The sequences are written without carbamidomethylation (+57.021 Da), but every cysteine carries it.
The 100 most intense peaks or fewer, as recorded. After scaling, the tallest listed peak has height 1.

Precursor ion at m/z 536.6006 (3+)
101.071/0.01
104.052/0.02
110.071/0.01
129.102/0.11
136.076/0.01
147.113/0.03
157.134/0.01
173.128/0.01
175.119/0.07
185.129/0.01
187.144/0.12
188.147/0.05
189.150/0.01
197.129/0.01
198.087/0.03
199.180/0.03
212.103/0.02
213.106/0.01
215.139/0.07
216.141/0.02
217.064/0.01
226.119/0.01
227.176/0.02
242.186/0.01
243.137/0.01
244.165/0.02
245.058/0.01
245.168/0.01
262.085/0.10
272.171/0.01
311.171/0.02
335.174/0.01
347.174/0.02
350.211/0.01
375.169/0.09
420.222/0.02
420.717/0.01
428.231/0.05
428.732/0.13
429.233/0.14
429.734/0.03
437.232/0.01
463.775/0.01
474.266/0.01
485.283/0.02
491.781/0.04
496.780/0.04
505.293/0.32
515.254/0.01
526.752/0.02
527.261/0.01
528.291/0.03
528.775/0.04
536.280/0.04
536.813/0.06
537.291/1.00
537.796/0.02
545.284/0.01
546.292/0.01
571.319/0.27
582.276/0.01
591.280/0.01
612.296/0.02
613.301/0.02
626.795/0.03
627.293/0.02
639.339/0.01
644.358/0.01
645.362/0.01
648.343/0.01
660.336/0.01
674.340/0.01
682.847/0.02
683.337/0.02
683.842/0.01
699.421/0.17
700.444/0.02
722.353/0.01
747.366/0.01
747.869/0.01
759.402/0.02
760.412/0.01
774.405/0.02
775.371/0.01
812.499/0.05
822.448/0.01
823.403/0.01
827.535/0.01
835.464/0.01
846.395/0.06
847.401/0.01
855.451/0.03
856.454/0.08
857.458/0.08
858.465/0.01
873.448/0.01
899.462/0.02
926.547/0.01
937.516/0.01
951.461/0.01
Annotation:
147.113  y1 +K
335.174  y3 +MG
722.353  y7
823.403  y8 +T
951.461  y10 +GA
526.752  y11^2+ +T
591.280  y12^2+ +E
626.795  y13^2+ +A
683.337  y14^2+ +I
243.137  b2 +EI
129.102  y1-H2O
582.276  y12-H2O^2+
674.340  y14-H2O^2+
639.339  b6-H2O
215.139  a2
104.052  Imm-M
216.141  a2 iso1
627.293  y13^2+ iso1
683.842  y14^2+ iso1
Best match: EIIAETGATSGKDMGK
Posterior probability: 90%
Mods: none
Elemental formula: C66H114N18O26S
Calculated monoisotopic mass: 1606.7872 Da
Bond coverage: 9 of 15
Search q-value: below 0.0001
Neutral mass: 1606.780 Da
Likely interfering peptide: M(ox)NIKPLADR/2 at m/z 537.29, with y1 175.119, b2 262.085, b3 375.169, y4 474.266, y5 571.319, y6 699.421, y7 812.499, b8 899.462, y8 926.547

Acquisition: The protease here was trypsin. The peptide ions were fragmented by HCD; the mass spectrometer was Orbitrap Exploris 480.